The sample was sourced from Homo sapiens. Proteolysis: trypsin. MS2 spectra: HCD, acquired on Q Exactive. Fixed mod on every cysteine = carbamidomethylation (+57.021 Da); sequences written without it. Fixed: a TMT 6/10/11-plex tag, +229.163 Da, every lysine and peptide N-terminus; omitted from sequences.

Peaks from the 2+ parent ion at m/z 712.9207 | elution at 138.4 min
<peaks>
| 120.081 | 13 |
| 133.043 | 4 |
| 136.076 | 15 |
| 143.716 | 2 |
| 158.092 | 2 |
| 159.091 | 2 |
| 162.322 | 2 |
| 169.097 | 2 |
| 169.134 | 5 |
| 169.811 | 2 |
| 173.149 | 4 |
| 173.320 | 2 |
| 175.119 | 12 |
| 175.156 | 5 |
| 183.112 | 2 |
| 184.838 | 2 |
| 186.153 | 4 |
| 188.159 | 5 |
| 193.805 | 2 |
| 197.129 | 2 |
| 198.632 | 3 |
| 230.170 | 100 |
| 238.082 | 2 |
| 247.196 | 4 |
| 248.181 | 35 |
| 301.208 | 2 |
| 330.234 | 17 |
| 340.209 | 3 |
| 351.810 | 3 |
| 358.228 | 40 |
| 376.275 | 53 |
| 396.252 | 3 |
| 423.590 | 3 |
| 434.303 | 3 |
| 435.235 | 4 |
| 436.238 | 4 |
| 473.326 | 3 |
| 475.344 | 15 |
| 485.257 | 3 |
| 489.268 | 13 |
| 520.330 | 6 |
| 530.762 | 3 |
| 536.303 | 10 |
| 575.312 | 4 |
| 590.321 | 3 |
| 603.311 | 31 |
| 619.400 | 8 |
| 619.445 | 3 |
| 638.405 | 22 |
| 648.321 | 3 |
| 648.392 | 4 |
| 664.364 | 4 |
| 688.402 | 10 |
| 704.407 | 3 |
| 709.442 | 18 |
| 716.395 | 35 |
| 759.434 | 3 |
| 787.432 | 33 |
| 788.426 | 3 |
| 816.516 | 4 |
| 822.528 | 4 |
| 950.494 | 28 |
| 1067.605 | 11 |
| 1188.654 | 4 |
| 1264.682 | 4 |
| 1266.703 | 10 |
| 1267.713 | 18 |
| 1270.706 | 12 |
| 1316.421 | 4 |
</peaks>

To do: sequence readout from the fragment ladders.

Precursor m/z 712.9207 at 2+ works out to 1423.827 Da neutral mass.

Here is the y series, read from the C-terminus and starting from water plus a proton (19.018):
y1 376.275: +357.257 = K(+229.16)
y2 475.344: +99.069 = V
y3 638.405: +163.061 = Y
y4 709.442: +71.037 = A
y5 822.528: +113.086 = L/I
y7 1067.605: +245.077 = a gap consistent with M + N
Final y -> MH+: 357.23 = Q with the terminal +229.16

b ions in order from the N-terminus, measured from a proton (1.007):
b1 358.228: +357.221 = Q with the terminal +229.16
b2 489.268: +131.040 = M
b3 603.311: +114.043 = N
b4 716.395: +113.084 = L/I
b5 787.432: +71.037 = A
b6 950.494: +163.062 = Y
Delta mass, final b ion to full peptide (MH+ minus water): 456.33 = a gap consistent with K(+229.16) + V

The spectrum is assigned to QMNLAYVK, calculated mass 1423.826 Da. Caveat: nothing in these steps tells L from I.

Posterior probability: 99%
Explained peaks:
376.275  y1
475.344  y2
638.405  y3
709.442  y4
822.528  y5
1067.605  y7
358.228  b1
489.268  b2
603.311  b3
716.395  b4
787.432  b5
950.494  b6
330.234  a1
575.312  a3
688.402  a4
759.434  a5
704.407  prec-NH3++
136.076  imm. Y
230.170  whole tag